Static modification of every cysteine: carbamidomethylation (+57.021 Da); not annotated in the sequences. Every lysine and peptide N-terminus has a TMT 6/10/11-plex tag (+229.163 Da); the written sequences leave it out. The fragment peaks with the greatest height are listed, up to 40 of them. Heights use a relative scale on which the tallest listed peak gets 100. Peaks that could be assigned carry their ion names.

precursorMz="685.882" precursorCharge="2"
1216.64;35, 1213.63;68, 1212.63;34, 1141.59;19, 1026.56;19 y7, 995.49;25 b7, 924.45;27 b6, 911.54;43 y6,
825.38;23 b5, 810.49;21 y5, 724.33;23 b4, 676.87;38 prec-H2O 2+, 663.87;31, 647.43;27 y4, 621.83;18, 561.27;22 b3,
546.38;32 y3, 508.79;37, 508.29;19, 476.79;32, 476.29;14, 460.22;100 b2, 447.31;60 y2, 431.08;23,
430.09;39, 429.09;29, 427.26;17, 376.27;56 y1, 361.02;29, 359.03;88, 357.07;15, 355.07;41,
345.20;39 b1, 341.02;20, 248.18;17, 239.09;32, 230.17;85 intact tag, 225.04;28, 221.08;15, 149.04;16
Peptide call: DDTYTVAK
Estimated confidence: 99%
Close rivals: none
Modified residues: only the fixed ones
Chemical formula: C55[13C]8H101N11[15N]2O20
Theoretical neutral mass: 1369.7495 Da
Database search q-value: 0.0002
Residues whose order the peaks leave open: none

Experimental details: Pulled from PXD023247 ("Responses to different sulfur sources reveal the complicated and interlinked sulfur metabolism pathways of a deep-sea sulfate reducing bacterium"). The sample originates from Oceanidesulfovibrio marinus. Sample conditions: run type: fraction series; strain: CS1; material: cells. Proteolytic enzyme: trypsin. Data were collected with HCD fragmentation on Q Exactive Plus.